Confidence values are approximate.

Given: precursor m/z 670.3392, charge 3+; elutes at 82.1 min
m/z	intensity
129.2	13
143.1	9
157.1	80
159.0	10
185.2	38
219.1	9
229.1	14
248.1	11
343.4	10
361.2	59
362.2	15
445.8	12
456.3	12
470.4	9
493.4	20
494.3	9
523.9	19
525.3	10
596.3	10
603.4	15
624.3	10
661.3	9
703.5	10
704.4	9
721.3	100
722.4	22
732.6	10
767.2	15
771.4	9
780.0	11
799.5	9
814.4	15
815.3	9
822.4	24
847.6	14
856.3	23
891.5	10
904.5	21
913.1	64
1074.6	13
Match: AILNDRMPYLTPMMNTK, probability 0.99
Theoretical neutral mass: 2007.9944 Da | Matched intensity: 71% | Bonds covered: 12 of 16 | Measured neutral mass: 2007.996 Da | Stretches of unproven order: A1-I2, D5-M7, T16-K17
Fragment matches:
m/z 129.2: y1-H2O
m/z 157.1: a2
m/z 185.2: b2
m/z 248.1: y2
m/z 361.2: y6 2+
m/z 362.2: y3
m/z 456.3: b8 2+
m/z 493.4: y4
m/z 494.3: y4 iso1
m/z 624.3: y5
m/z 721.3: y6
m/z 722.4: y6 iso1
m/z 799.5: y13 2+
m/z 814.4: b7
m/z 815.3: b7 iso1
m/z 822.4: y7
m/z 847.6: y14-H2O 2+
m/z 856.3: y14 2+
m/z 913.1: y15 2+
m/z 1074.6: b9

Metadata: Organisms in this study: Rhizobium sp. Leaf68 and Sphingomonas sp. Leaf257. The sample was digested using trypsin. Instrument and fragmentation method: Orbitrap Fusion, HCD. Fragment tolerance: 0.5 m/z.